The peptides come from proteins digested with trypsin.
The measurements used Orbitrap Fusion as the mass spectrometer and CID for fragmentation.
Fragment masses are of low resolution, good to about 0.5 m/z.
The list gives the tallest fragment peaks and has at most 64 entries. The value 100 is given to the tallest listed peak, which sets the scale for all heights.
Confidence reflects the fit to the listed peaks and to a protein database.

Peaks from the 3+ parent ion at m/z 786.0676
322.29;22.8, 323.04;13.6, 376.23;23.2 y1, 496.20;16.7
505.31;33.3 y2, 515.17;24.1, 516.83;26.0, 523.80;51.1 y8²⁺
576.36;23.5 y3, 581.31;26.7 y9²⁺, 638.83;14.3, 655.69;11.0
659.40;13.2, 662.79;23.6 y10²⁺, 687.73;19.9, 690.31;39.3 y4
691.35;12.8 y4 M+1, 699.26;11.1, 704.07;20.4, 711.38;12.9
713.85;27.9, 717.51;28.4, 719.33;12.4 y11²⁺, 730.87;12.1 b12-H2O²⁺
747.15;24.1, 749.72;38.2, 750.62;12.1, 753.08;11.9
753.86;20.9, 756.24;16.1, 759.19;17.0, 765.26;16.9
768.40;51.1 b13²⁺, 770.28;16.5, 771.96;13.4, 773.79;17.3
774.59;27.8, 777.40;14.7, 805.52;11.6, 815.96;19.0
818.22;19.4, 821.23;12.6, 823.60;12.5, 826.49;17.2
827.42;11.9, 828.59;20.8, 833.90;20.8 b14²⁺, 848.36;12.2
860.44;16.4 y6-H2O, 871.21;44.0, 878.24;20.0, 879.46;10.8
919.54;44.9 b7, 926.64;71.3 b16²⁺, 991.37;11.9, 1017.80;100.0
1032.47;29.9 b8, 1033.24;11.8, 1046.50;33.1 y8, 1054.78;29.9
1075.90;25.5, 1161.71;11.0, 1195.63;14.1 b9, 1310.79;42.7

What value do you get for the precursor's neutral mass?
Result 2355.181 Da; calc: (m/z − 1.00728) × 3.

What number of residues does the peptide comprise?
18 amino acid residues.

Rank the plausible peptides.
(+229.16)-ISGPDGYIYDPAGMNAEK(+229.16) (0.99)

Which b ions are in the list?
b7, b8, b9, b13, b14 and b16.

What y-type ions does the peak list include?
y1, y2, y3, y4, y8, y9, y10 and y11.

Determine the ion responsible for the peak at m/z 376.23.
m/z 376.23 is assigned as y1, that is, the last residue (K), charge 1+.